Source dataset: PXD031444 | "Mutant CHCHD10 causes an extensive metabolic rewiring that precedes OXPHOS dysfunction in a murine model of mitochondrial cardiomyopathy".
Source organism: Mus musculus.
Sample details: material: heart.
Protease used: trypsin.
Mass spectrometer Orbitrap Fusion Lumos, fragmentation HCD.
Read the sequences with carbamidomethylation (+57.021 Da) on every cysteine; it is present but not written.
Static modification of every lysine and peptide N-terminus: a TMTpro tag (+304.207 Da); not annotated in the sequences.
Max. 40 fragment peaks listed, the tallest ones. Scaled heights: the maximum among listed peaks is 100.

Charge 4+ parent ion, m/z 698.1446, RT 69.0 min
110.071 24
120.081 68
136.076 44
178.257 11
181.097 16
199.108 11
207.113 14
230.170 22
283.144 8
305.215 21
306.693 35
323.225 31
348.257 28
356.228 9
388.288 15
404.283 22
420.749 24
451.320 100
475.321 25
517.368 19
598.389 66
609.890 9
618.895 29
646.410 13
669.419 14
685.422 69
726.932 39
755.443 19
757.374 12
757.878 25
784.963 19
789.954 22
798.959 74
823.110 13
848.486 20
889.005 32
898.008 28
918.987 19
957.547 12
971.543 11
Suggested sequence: VIEGTKTDGSPTFYSFK
Estimated confidence: 99%
Alternatives: none in contention
Chemical formula: C110[13C]21H204N22[15N]6O37
Share of listed intensity explained: 68%
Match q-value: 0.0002
Organism: Mus musculus
Neutral mass: 2788.549 Da
Identified fragments:
120.081	imm F
136.076	imm Y
181.097	int PT-18
199.108	int PT
305.215	intact tag
404.283	b1
451.320	y1
517.368	b2
598.389	y2
609.890	b6-18^2
618.895	b6^2
646.410	b3
669.419	b7^2
685.422	y3
726.932	b8^2
755.443	b9^2
789.954	b10-18^2
798.959	b10^2
848.486	y4
889.005	b12-18^2
898.008	b12^2
971.543	b13^2